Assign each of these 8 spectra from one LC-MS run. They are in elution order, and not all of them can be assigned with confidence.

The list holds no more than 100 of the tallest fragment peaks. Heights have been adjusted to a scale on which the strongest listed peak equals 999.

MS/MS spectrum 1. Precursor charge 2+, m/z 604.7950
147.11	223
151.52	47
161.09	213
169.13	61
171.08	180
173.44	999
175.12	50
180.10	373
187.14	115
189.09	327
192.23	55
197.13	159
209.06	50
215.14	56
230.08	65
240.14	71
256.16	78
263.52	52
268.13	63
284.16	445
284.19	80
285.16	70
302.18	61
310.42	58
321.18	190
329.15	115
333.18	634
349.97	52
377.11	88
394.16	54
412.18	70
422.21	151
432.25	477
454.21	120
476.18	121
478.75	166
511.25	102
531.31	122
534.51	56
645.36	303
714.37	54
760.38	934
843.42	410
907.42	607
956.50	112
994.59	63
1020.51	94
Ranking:
1. STLM(ox)N(deam)NVVGEK [0.95]
PTMs: oxidation on M4 and deamidation on N5 | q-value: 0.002 | Neutral mass: 1207.575 Da
Fragment ions:
147.11 y1
161.09 a2
171.08 b2-H2O
187.14 int(TL-CO)
189.09 b2
197.13 int(TL-H2O)
215.14 int(TL)
230.08 int(N(deam)N)
256.16 int(VVG)
284.16 b3-H2O
329.15 int(N(deam)NV)
333.18 y3
377.11 int(M(ox)N(deam)N)
422.21 y8-CH4SO(2+)
432.25 y4
454.21 y8(2+)
476.18 int(M(ox)N(deam)NV)
531.31 y5
645.36 y6
760.38 y7
843.42 y8-CH4SO
907.42 y8
1020.51 y9

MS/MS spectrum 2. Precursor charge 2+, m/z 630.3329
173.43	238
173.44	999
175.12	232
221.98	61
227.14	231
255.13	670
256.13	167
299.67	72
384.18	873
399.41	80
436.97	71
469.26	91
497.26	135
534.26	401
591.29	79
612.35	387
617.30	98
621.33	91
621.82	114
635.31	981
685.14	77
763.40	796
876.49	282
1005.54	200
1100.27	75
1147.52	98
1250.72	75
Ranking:
1. (+26)-LDELKTGSTNR [0.90]
PTMs: an acetaldehyde adduct on the N-terminus | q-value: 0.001 | Neutral mass: 1258.651 Da
Fragment ions:
175.12 y1
227.14 a2
255.13 b2
384.18 b3
469.26 a4
497.26 b4
534.26 y5
617.30 y6-H2O
621.33 parent-H2O(2+)
621.82 parent-NH3(2+)
635.31 y6
763.40 y7
876.49 y8
1005.54 y9

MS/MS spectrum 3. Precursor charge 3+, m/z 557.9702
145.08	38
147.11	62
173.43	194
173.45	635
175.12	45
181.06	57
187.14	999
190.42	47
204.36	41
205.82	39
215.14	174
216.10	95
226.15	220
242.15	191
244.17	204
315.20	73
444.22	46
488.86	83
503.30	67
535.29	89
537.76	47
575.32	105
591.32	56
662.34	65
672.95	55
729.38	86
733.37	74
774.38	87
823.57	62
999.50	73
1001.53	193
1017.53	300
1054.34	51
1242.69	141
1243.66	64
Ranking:
1. TISQPKP(ox)ELSPYAPK [0.45]
2. TISQP(ox)KPELSPYAPK [0.25]
These differ only in where the modification sits.
Neutral mass: 1670.889 Da
Fragment ions for the leading candidate:
147.11 y1
187.14 a2
215.14 b2
216.10 int(SQ)
226.15 y2-H2O
242.15 int(KP(ox))
244.17 y2
315.20 y3
444.22 y8-NH3(2+)
575.32 y5
662.34 y6
729.38 y13(2+)
999.50 y9-H2O
1017.53 y9
1242.69 y11

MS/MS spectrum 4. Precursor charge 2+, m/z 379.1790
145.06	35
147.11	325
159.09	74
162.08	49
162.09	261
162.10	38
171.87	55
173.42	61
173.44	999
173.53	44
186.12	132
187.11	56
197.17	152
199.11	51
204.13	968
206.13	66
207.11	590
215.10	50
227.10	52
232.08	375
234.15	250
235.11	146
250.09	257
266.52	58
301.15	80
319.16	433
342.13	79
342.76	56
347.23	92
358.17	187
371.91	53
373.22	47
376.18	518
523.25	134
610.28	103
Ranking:
1. FSFGN(deam)GK [0.99]
PTMs: deamidation on N5 | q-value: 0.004 | Neutral mass: 756.343 Da
Fragment ions:
147.11 y1
186.12 y2-H2O
187.11 y2-NH3
204.13 y2
207.11 a2
235.11 b2
301.15 y3-H2O
319.16 y3
358.17 y4-H2O
376.18 y4
523.25 y5
610.28 y6

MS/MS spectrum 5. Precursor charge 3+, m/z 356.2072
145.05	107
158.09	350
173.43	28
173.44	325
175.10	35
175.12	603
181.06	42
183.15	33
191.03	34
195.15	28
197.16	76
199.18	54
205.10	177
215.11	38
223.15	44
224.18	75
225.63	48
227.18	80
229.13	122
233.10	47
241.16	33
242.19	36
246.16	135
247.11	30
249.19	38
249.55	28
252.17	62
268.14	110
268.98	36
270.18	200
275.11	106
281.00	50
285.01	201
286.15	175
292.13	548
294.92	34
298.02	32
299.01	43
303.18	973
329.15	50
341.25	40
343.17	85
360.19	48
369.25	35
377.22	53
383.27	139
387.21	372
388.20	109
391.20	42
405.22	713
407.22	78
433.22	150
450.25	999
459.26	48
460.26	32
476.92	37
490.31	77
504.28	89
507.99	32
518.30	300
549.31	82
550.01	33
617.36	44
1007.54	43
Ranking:
1. M(diox)KILVFGAR [0.90]
PTMs: dioxidation on M1 | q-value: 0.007 | Neutral mass: 1065.600 Da
Fragment ions:
158.09 y1-NH3
175.12 y1
199.18 int(IL-CO)
205.10 int(FG)
225.63 y4(2+)
227.18 int(IL)
229.13 y2-NH3
242.19 int(KI)
246.16 y2
275.11 b2-NH3
286.15 y3-NH3
292.13 b2
303.18 y3
377.22 a3
387.21 b3-H2O
405.22 b3
433.22 y4-NH3
450.25 y4
490.31 a4
518.30 b4
549.31 y5

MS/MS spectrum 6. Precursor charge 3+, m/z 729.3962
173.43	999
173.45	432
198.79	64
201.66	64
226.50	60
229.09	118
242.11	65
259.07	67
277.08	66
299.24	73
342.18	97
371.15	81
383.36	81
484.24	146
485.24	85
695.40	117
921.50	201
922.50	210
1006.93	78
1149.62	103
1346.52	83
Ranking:
1. (ac)-AQELINNIVVEPEVGKTYK [0.40]
Neutral mass: 2185.167 Da
Fragment ions:
242.11 b2
342.18 int(INN)
371.15 b3
484.24 b4
695.40 y6
921.50 y8
922.50 y8 M+1
1149.62 y10

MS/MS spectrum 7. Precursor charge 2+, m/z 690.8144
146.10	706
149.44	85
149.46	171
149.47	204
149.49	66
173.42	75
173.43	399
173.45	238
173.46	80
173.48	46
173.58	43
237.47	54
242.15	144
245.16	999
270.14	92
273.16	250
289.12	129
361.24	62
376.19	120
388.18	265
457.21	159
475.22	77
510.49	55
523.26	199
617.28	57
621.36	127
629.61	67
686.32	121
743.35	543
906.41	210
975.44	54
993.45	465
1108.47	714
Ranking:
1. (+26)-VFDSYGYFGSGR [0.85]
PTMs: an acetaldehyde adduct on the N-terminus | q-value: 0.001 | Neutral mass: 1379.614 Da
Fragment ions:
245.16 a2
273.16 b2
376.19 y4
388.18 b3
457.21 b4-H2O
475.22 b4
523.26 y5
686.32 y6
743.35 y7
906.41 y8
975.44 y9-H2O
993.45 y9
1108.47 y10

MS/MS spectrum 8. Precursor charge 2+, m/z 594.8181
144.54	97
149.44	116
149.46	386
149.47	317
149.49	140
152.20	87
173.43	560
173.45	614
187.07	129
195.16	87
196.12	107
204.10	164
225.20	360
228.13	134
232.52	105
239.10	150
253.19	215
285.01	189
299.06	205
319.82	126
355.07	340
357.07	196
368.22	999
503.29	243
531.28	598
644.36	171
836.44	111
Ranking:
1. (+26)-ILDYLNINNA [0.90]
PTMs: an acetaldehyde adduct on the N-terminus | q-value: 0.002 | Neutral mass: 1187.622 Da
Fragment ions:
187.07 y2-NH3
204.10 y2
225.20 a2
253.19 b2
368.22 b3
503.29 a4
531.28 b4
644.36 b5

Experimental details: Sample organism: Clostridioides difficile 630. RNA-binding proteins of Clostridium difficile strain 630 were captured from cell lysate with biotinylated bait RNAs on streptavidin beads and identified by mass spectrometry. Recorded for this sample: strain: 630; material: cell lysate; extract: RNA-bait pull-down eluate (streptavidin beads). Digestion enzyme: trypsin. Acquired on Orbitrap Fusion with HCD.